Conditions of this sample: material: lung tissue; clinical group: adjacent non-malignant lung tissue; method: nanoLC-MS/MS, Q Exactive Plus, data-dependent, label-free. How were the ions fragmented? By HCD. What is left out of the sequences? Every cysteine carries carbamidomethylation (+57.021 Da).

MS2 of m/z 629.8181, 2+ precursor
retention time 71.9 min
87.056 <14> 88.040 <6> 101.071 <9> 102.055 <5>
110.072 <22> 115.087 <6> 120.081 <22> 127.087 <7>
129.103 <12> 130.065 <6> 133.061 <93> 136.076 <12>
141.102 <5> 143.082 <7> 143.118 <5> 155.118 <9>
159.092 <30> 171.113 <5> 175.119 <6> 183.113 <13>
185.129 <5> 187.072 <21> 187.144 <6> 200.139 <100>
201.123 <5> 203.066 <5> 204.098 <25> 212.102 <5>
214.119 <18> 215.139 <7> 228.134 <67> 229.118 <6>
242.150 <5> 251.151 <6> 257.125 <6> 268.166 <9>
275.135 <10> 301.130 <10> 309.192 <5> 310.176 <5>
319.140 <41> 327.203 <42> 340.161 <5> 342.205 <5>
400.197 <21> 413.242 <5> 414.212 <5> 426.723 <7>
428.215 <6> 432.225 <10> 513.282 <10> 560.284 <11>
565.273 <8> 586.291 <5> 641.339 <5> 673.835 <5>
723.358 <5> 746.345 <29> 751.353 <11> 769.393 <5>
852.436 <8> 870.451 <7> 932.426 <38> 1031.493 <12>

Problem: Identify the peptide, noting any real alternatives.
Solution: NLVWN(deam)AGALHY
Confidence: 0.99

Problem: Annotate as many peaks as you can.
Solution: 87.056 [a1] | 110.072 [immonium H] | 136.076 [immonium Y] | 159.092 [immonium W] | 185.129 [internal-AL] | 187.072 [internal-N(deam)A] | 200.139 [a2] | 228.134 [b2] | 242.150 [internal-GAL] | 251.151 [internal-LH] | 301.130 [y2-H2O] | 309.192 [b3-H2O] | 310.176 [b3-NH3] | 319.140 [y2] | 327.203 [b3] | 414.212 [y3-H2O] | 432.225 [y3] | 513.282 [b4] | 560.284 [y5] | 746.345 [y7] | 932.426 [y8] | 1031.493 [y9]

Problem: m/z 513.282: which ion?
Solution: The signal at m/z 513.282 corresponds to b4, namely the first 4 residues (NLVW), charge 1+.

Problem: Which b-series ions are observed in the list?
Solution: b2, b3 and b4.

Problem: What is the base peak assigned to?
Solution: At m/z 200.139: a2, corresponding to the first 2 residues (NL), charge 1+, minus CO.

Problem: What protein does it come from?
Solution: Collagen alpha-1(VI) chain (COL6A1, P12109), residues 83 to 93.